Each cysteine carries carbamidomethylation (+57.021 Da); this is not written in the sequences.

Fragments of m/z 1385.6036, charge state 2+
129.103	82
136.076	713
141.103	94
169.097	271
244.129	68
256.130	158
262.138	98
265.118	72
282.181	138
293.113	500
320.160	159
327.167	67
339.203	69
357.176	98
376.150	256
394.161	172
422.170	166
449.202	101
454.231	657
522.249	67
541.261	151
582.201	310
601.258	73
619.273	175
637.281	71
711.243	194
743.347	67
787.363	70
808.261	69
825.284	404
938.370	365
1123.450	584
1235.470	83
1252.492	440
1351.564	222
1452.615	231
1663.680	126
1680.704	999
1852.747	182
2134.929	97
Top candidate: GVYETSPALGDPMTVEGQLNECCDK
Conf.: almost certain
Molecular formula: C114H180N30O44S3; Calculated mass: 2769.1932 Da; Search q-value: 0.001; Neutral mass: 2769.193 Da
Fragment assignments: {"y14": 1680.704, "imm Y": 136.076, "internal PALGD": 454.231, "y9": 1123.450, "internal YE": 293.113, "y10": 1252.492, "y6": 825.284, "y7": 938.370, "y4": 582.201, "internal PA": 169.097, "internal YET-H2O": 376.150, "y12": 1452.615, "y11": 1351.564, "y5": 711.243, "y16": 1852.747, "b6-H2O": 619.273, "internal YET": 394.161, "y3": 422.170, "b3": 320.160, "internal SPA": 256.130, "internal PAL": 282.181, "y14-NH3": 1663.680, "b4": 449.202, "internal LNE": 357.176, "y2": 262.138, "internal PA-CO": 141.103, "y10-NH3": 1235.470, "a2": 129.103, "internal YE-CO": 265.118, "b6": 637.281, "b8-H2O": 787.363, "internal PALG": 339.203, "y6-NH3": 808.261, "y2-H2O": 244.129}

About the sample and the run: The study covers Spodoptera frugiperda and Trichoplusia ni. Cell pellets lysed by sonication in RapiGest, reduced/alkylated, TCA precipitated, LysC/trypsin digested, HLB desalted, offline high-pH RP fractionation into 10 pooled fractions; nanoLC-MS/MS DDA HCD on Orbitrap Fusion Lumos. Proteins were cut into peptides with trypsin. Fragment m/z values are singly charged equivalents where a charge could be assigned, and as recorded otherwise.